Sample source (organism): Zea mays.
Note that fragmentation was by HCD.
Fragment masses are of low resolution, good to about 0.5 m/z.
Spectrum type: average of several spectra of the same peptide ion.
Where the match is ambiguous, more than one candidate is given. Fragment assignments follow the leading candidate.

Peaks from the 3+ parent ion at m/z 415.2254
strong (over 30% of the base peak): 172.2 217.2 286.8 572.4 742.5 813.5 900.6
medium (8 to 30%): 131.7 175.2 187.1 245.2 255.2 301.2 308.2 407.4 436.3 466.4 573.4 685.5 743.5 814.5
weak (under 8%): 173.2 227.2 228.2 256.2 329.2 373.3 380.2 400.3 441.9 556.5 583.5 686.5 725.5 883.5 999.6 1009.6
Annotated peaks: {"y1 +R": 175.2, "y4 +HYP": 572.4, "y4(2+)": 286.8, "y5 +L": 685.5, "y6 +G": 742.5, "y7 +A": 813.5, "y7(2+)": 407.4, "y8 +S": 900.6, "y8(3+)": 301.2, "y9 +V": 999.6, "b2 +ML": 245.2, "y2-NH3": 255.2, "y8-NH3": 883.5, "y8-H2O(2+)": 441.9, "b2-H2O": 227.2, "a2": 217.2, "y4+i": 573.4, "y5+i": 686.5, "y6+i": 743.5, "y7+i": 814.5}
Best candidate: MLVSAGLHYPR - near certain, 99%
Mods: none
Formula: C56H90N16O14S
Share of listed intensity explained: 78%
Cleavages seen: 7 of 10
Order not shown by the fragments: M1-L2, H8-P10